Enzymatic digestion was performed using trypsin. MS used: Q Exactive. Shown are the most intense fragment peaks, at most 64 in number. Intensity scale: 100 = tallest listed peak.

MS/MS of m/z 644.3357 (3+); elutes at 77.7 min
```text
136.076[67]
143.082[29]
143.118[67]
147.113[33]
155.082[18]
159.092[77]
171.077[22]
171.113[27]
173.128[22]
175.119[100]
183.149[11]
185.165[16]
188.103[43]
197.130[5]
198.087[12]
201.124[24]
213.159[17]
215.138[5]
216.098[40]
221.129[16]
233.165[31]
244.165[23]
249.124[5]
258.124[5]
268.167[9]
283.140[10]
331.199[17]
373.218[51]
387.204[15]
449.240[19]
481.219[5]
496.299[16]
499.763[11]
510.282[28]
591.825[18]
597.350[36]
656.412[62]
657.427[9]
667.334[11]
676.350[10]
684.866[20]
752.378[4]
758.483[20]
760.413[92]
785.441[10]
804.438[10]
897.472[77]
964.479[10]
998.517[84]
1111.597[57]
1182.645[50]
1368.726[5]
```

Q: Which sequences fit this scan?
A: NTFSLWALTHYTHALR
Confidence: almost certain, 99%

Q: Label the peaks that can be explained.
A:
* 136.08 = imm Y
* 159.09 = imm W
* 173.13 = int(SL-CO)
* 175.12 = y1
* 188.10 = a2
* 197.13 = int(LT-H2O)
* 198.09 = b2-H2O
* 201.12 = int(SL)
* 215.14 = int(LT)
* 216.10 = b2
* 221.13 = int(TF-CO)
* 249.12 = int(TF)
* 258.12 = int(WA)
* 387.20 = int(SLW)
* 449.24 = y7++
* 496.30 = y4
* 499.76 = y8++
* 591.83 = y10++
* 597.35 = y5
* 676.35 = y11-NH3++
* 684.87 = y11++
* 760.41 = y6
* 897.47 = y7
* 998.52 = y8
* 1111.60 = y9
* 1182.65 = y10
* 1368.73 = y11